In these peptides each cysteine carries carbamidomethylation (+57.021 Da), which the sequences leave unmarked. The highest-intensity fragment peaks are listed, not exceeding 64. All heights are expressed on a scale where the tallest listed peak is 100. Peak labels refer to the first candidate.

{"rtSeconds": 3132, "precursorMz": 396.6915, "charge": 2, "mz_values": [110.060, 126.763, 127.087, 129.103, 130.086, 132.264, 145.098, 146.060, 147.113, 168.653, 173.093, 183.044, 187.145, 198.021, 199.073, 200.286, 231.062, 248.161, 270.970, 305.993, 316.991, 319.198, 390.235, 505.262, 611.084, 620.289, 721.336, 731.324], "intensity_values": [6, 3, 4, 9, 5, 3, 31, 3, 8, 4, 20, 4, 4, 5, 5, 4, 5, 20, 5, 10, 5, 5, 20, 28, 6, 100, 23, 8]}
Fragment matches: y1 = 147.11, y2 = 248.16, y3 = 319.20, y4 = 390.24, y5 = 505.26, y6 = 620.29, y7 = 721.34, b2 = 173.09, y1-H2O = 129.10, y1-NH3 = 130.09, a2 = 145.10, internal DD = 231.06
Candidate: ATDDAATK
Confidence: firm
Close rivals: nothing close
Explained intensity: 78%
Bond coverage: 7 of 7
Protein: Mesencephalic astrocyte-derived neurotrophic factor (MANF, P55145)
Residues whose order the peaks leave open: none

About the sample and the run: Taxon: Homo sapiens. The data were collected using HCD fragmentation.